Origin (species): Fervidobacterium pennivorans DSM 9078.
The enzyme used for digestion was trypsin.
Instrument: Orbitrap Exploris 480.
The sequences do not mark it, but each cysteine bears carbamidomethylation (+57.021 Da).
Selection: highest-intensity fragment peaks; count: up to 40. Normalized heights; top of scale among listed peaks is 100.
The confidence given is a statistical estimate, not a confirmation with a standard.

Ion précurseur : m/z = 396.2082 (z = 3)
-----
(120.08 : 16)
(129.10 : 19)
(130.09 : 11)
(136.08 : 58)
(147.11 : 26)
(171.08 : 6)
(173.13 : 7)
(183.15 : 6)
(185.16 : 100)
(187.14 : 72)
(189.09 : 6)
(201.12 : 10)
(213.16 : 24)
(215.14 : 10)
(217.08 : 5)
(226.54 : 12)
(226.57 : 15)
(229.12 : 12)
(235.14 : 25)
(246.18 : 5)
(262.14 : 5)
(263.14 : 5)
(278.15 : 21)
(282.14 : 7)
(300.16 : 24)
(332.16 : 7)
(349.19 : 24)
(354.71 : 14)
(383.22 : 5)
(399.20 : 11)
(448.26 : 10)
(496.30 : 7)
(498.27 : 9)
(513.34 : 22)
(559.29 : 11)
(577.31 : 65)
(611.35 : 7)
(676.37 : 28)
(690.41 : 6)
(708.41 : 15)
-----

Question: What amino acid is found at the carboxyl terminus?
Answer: K (lysine).

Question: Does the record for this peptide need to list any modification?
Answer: None.

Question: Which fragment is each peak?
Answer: y1-H2O+ 129.10, y1-NH3+ 130.09, immonium Y 136.08, y1+ 147.11, a2+ 235.14, y2+ 262.14, b2+ 263.14, y6++ 354.71, y3+ 399.20, y4+ 498.27, y5+ 611.35, y6+ 708.41

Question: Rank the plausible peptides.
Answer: {"YVTDPLVHDK": 0.99}

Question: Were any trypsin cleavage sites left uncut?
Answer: There are none.

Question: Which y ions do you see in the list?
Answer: y1, y2, y3, y4, y5 and y6.

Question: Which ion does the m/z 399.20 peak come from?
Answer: What appears at m/z 399.20 is y3+, namely the last 3 residues (HDK), charge 1+.

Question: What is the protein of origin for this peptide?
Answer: Lysophospholipase (Ferpe_0057, H9U9M6), residues 155 to 164.